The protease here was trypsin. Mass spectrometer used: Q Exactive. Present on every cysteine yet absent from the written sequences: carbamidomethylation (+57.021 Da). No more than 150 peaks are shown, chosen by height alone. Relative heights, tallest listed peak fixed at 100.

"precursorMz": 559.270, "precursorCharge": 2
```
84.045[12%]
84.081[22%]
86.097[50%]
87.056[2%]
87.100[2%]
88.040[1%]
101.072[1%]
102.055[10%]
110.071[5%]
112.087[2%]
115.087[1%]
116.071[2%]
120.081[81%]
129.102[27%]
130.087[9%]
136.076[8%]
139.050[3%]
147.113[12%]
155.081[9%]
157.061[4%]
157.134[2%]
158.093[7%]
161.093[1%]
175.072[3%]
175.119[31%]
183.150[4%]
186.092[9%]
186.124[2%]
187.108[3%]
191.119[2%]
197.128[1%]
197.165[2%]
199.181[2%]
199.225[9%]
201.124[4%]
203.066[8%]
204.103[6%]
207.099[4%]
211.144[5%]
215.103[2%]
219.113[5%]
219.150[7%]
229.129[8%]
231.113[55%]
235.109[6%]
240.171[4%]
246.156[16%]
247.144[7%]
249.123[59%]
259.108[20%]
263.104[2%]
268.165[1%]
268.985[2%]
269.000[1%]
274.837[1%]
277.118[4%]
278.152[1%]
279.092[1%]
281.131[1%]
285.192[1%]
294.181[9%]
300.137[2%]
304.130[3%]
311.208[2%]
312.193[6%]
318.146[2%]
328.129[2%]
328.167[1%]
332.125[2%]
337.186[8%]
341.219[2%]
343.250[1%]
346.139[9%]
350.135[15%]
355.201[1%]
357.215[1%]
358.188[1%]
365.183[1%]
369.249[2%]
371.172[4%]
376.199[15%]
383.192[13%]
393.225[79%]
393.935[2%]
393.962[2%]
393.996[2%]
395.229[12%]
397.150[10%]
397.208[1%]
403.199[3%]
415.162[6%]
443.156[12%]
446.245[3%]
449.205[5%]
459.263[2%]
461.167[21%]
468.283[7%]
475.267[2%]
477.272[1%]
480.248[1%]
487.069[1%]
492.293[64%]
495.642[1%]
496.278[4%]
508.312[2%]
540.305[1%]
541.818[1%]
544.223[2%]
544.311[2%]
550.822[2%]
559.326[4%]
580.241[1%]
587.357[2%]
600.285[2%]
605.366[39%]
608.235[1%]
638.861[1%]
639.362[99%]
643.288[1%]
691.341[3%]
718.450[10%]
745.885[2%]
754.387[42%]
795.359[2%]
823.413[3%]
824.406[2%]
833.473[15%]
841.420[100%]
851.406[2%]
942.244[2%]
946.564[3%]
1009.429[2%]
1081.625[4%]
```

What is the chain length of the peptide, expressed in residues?
9 residues long.

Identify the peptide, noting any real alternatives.
EFSDFVFAR
Certainty: 0.99
Next best: none

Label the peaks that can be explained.
175.119 -> y1, 246.156 -> y2, 393.225 -> y3, 492.293 -> y4, 639.362 -> y5, 754.387 -> y6, 841.420 -> y7, 277.118 -> b2, 158.093 -> y1-NH3, 229.129 -> y2-NH3, 376.199 -> y3-NH3, 475.267 -> y4-NH3, 823.413 -> y7-H2O, 259.108 -> b2-H2O, 346.139 -> b3-H2O, 461.167 -> b4-H2O, 608.235 -> b5-H2O, 102.055 -> a1, 249.123 -> a2, 175.072 -> internal-SD-CO, 191.119 -> internal-FA-CO, 203.066 -> internal-SD, 219.113 -> internal-FA, 219.150 -> internal-FV-CO, 235.109 -> internal-FS, 247.144 -> internal-FV, 263.104 -> internal-DF, 332.125 -> internal-FSD-H2O, 350.135 -> internal-FSD, 449.205 -> internal-SDFV, 84.045 -> E-H2O immonium, 88.040 -> D immonium, 112.087 -> R-NH3 immonium, 120.081 -> F immonium

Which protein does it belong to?
DNA polymerase III subunit alpha (dnaE, A0A0B7GS92, Treponema phagedenis), residues 915 to 923.

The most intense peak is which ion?
Peak at m/z 841.420, assigned y7: the last 7 residues (SDFVFAR), charge 1+.

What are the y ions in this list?
y1, y2, y3, y4, y5, y6 and y7.